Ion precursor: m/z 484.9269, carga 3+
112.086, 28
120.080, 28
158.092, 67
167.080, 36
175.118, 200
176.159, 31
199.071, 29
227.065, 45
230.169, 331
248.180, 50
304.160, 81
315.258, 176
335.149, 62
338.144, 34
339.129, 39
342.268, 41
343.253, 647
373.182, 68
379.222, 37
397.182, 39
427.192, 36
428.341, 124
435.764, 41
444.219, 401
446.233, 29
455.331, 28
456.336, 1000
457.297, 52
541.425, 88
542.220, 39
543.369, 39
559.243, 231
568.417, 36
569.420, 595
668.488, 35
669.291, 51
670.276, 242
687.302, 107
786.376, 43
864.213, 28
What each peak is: y1+ +R at 175.118, y2+ +E at 304.160, b1+ +(tmt)-L at 343.253, b2+ +L at 456.336, b3+ +I at 569.420, b4+ +V at 668.488, y1-NH3+ at 158.092, y3-H3PO4+ at 373.182, y4-H3PO4+ at 444.219, y5-H3PO4+ at 559.243, y6-H3PO4+ at 687.302, y7-H3PO4+ at 786.376, a1+ at 315.258, a2+ at 428.341, a3+ at 541.425, immonium R-NH3 at 112.086, cleaved tag at 230.169
Top candidate: (tmt)-LLIVQDAS(ph)ER
Estimated confidence: near certain, 99%
Other candidates: n/a
PTMs: a TMT 6/10/11-plex tag on the N-terminus and phosphorylation on S8; Formula: C57[13C]4H107N15[15N]O22P; Calculated monoisotopic mass: 1451.7588 Da; Precursor error: +0.0 ppm; Share of listed intensity explained: 79%; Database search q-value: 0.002; From protein: STARD3 N-terminal-like protein (STARD3NL, O95772); Residues: 186-195; Species: Homo sapiens; Residues the ladder does not order: Q5-S8

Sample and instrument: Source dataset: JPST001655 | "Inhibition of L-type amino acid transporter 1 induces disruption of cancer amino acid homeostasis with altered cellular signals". The sample comes from Homo sapiens. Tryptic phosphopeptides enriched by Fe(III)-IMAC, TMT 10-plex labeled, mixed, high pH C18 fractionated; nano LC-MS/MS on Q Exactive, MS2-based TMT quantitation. Experimental condition: material: biliary tract cancer cells; strain: KKU-100; time: 30 min; extract: Fe(III)-IMAC phosphopeptide enrichment. Proteolysis was carried out with trypsin. Acquisition was done on Q Exactive.